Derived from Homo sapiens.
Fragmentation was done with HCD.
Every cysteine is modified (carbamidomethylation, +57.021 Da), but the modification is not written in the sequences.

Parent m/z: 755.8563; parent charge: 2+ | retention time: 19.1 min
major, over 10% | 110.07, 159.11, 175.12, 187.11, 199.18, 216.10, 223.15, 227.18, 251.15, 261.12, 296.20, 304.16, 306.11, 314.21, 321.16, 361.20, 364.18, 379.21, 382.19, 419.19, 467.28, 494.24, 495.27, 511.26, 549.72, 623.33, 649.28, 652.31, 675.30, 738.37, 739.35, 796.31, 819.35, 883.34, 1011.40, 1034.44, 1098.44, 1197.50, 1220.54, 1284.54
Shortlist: {"LLSVSQSM[Oxidation]SEEER": "99%"}
Modifications: oxidation on M8
Molecular formula: C60H103N17O26S
Mass error: -0.0 ppm
Protein: Selenide, water dikinase 2 (SEPHS2, Q99611)
Protein's organism: Homo sapiens
Marked peaks:
- 199.18: a2
- 1098.44: y9
- 296.20: b3-H2O
- 227.18: b2
- 1034.44: y9-CH4SO
- 175.12: y1
- 883.34: y7
- 1284.54: y11
- 314.21: b3
- 1220.54: y11-CH4SO
- 819.35: y7-CH4SO
- 159.11: internal SV-CO
- 649.28: y5
- 1011.40: y8
- 187.11: internal SV
- 796.31: y6
- 304.16: y2
- 216.10: internal SQ
- 1197.50: y10
- 549.72: y9 2+